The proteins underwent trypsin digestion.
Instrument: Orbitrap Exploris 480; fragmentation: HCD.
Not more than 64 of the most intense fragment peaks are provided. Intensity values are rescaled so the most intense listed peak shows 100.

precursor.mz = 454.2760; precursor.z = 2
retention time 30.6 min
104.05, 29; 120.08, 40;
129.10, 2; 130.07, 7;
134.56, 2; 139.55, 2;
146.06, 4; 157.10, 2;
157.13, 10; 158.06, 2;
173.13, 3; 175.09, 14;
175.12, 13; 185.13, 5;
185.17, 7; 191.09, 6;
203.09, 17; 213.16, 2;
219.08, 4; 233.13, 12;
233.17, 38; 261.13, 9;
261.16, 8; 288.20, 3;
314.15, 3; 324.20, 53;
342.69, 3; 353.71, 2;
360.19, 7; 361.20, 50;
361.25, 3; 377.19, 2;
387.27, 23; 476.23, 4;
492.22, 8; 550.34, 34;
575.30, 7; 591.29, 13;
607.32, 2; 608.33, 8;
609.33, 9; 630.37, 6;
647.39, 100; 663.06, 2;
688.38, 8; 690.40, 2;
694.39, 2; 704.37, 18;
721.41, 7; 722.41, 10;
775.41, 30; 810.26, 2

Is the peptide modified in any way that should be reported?
None.

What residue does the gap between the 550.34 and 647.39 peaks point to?
Between the peaks lies a gap of 97.05, matching proline (P), for which the residue mass is 97.05.

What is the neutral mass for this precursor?
(m/z − 1.00728) × 2 = 906.537 Da.

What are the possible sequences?
FLPYVIR
ID confidence: near certain

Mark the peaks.
647.39 [y5+], 324.20 [y5++], 120.08 [immonium F], 233.17 [a2+], 550.34 [y4+], 387.27 [y3+], 175.12 [y1+], 233.13 [internal PY-CO], 261.13 [internal PY], 261.16 [b2+], 360.19 [internal PYV], 630.37 [y5-NH3+], 288.20 [y2+]

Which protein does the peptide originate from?
Methyl-accepting chemotaxis protein (C3Y92_15340, A0A4P6HSY1, Solidesulfovibrio carbinolicus), residues 135 to 141.

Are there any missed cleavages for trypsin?
No.

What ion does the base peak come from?
mz=647.39; ion=y5+; description=the last 5 residues (PYVIR), charge 1+